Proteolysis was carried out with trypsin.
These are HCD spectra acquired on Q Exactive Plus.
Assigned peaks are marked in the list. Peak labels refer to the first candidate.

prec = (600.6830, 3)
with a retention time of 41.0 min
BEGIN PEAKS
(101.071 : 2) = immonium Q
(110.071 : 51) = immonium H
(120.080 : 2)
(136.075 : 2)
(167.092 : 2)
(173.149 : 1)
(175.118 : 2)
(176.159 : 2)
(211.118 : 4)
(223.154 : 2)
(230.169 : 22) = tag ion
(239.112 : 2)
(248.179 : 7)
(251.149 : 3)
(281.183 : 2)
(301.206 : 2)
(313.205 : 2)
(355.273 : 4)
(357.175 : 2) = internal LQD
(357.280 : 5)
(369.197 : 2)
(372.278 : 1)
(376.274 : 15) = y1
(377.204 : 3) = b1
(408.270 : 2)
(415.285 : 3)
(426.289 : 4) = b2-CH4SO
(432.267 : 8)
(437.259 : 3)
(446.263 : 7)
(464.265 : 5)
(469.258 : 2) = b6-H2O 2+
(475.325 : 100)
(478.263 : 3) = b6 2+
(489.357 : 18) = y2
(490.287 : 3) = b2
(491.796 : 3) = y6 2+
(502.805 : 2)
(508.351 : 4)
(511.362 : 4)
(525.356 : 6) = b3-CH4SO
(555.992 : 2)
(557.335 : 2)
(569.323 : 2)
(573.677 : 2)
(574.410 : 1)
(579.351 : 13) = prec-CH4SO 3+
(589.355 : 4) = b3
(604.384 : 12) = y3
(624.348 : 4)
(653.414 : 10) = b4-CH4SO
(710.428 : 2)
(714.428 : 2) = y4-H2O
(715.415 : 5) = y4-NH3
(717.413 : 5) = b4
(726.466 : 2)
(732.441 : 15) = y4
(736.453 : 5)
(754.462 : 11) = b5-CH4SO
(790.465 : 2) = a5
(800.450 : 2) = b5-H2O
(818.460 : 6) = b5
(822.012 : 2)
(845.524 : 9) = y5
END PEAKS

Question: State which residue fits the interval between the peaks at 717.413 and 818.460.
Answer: The distance between the peaks is 101.047, which fits the residue mass of threonine (T), 101.048.

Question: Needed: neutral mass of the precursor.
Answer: Taking the proton mass 1.00728 off the m/z and then multiplying by 3 gives 1799.027 Da.

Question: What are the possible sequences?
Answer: [TMT6plex]-M[Oxidation]LVQTHLQDLK[TMT6plex] 99%

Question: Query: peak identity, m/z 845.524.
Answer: The ion y5 gives the peak at m/z 845.524; it corresponds to the last 5 residues (LQDLK), charge 1+.